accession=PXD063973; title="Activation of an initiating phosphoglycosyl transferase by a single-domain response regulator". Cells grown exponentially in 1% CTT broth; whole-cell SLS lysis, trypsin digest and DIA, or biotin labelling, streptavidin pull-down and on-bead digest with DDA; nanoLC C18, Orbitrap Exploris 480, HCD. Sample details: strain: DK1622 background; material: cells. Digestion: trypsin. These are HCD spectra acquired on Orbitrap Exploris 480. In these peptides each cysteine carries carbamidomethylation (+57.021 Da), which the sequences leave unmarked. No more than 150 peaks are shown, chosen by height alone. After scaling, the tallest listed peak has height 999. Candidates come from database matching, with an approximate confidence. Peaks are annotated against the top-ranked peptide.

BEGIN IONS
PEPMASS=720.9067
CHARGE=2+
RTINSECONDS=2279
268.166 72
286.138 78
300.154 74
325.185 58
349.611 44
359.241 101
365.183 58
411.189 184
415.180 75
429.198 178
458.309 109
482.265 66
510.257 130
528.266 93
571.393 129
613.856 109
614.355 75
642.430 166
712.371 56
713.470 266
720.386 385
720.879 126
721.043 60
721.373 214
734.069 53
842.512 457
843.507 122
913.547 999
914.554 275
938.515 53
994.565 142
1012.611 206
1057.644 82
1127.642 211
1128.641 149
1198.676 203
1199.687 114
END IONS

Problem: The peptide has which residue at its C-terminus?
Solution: Arginine, symbol R.

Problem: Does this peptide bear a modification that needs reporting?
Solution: None.

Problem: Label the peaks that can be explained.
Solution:
  359.24 y3
  458.31 y4
  571.39 y5
  642.43 y6
  713.47 y7
  842.51 y8
  913.55 y9
  1012.61 y10
  1127.64 y11
  1198.68 y12
  429.20 b4
  528.27 b5
  411.19 b4-H2O
  510.26 b5-H2O
  286.14 int. ADV
  300.15 int. LAD
  415.18 int. DVAE
  914.55 y9 isotope
  1128.64 y11 isotope
  1199.69 y12 isotope

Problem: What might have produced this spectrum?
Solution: ELADVAEAALVALR
Posterior probability: 99%
Alternatives: -